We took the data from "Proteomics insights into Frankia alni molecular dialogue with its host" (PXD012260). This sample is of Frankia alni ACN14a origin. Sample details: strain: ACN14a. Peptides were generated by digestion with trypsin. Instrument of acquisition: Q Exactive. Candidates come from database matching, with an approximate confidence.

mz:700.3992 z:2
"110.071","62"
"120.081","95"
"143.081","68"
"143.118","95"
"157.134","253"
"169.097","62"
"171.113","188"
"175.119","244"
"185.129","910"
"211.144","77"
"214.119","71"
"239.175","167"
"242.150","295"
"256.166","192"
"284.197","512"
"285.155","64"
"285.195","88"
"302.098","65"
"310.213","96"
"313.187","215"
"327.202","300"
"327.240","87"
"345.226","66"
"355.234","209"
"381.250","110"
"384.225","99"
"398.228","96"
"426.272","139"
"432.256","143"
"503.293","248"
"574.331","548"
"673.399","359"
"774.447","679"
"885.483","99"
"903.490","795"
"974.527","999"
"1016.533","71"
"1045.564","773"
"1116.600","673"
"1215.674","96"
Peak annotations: 175.119 is y1 | 345.226 is y3 | 432.256 is y4 | 503.293 is y5 | 574.331 is y6 | 673.399 is y7 | 774.447 is y8 | 903.490 is y9 | 974.527 is y10 | 1045.564 is y11 | 1116.600 is y12 | 1215.674 is y13 | 185.129 is b2 | 284.197 is b3 | 355.234 is b4 | 426.272 is b5 | 885.483 is y9-H2O | 157.134 is a2 | 327.240 is a4 | 143.081 is AA internal | 143.118 is AV-CO internal | 171.113 is AV internal | 214.119 is AAA internal | 242.150 is AVA internal | 313.187 is AVAA internal
Interpretation: LAVAAAETVAASAVR (99%)
Modified residues: none; Molecular formula: C60H106N18O20; Calculated monoisotopic mass: 1398.7831 Da; Mass error: +0.5 ppm; Share of listed intensity explained: 84%; Backbone bonds with an ion: 12 of 14; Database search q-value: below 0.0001; Neutral mass: 1398.784 Da; Residues whose order the peaks leave open: L1-A2, A13-V14